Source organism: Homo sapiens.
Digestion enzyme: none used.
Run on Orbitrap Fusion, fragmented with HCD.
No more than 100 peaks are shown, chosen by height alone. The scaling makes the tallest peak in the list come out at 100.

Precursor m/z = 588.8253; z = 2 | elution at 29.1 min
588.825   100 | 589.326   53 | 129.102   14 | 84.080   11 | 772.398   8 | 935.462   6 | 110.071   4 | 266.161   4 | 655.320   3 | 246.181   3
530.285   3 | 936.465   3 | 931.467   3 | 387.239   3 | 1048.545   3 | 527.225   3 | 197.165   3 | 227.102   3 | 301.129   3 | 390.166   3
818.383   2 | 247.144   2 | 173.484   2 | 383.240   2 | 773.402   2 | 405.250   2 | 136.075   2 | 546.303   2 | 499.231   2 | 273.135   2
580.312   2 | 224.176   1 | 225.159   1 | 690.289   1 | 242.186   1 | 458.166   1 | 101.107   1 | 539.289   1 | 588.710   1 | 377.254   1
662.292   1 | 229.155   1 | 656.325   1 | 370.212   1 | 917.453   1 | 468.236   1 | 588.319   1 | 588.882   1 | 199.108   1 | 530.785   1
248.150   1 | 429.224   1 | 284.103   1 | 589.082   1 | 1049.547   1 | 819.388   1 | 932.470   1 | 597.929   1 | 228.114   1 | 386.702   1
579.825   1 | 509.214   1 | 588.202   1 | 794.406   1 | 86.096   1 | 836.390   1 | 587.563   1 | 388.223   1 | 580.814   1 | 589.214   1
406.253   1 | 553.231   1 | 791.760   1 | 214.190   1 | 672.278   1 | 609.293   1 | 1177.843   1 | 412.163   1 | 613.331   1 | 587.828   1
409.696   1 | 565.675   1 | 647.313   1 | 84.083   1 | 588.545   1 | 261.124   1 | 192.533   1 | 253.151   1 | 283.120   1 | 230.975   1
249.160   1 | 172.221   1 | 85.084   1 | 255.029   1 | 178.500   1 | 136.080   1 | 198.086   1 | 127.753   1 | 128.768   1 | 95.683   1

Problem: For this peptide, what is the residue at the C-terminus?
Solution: V = valine.

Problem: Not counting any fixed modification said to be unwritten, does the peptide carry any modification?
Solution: Negative.

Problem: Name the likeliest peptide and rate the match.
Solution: KLYPEYHKV [near certain]

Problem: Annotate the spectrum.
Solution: K-NH3 immonium at 84.08, K-NH3 immonium M+1 at 85.08, L/I immonium at 86.10, a1 at 101.11, H immonium at 110.07, Y immonium at 136.08, internal PE-CO at 199.11, a2 at 214.19, b2-H2O at 224.18, b2-NH3 at 225.16, internal PE at 227.10, y2-NH3 at 229.16, b2 at 242.19, y2 at 246.18, internal YP at 261.12, internal HK at 266.16, internal YH-CO at 273.14, internal YH at 301.13, a3 at 377.25, y3 at 383.24, y6^2 at 386.70, b3-H2O at 387.24, b3-NH3 at 388.22, internal YPE at 390.17, b3 at 405.25, b3 M+1 at 406.25, internal YHK at 429.22, y7^2 at 468.24, internal PEYH at 527.23, b8^2 at 530.29, b8^2 M+1 at 530.79, y4 at 546.30, internal YPEY at 553.23, prec-NH3^2 at 580.31, prec-NH3^2 M+1 at 580.81, prec^2 at 588.83, b5-H2O at 613.33, internal PEYHK at 655.32, internal PEYHK M+1 at 656.33, y6 at 772.40, y6 M+1 at 773.40, b6 at 794.41, y7-H2O at 917.45, b7 at 931.47, b7 M+1 at 932.47, y7 at 935.46, y7 M+1 at 936.47, y8 at 1048.55, y8 M+1 at 1049.55

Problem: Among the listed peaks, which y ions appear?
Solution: y2, y3, y4, y6, y7 and y8.

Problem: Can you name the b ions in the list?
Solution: b2, b3, b6, b7 and b8.

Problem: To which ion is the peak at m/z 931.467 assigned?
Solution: The peak at m/z 931.467 belongs to b7, i.e. the first 7 residues (KLYPEYH), charge 1+.

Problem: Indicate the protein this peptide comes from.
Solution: Oxidative stress-induced growth inhibitor 2 (OSGIN2, Q9Y236), residues 348 to 356.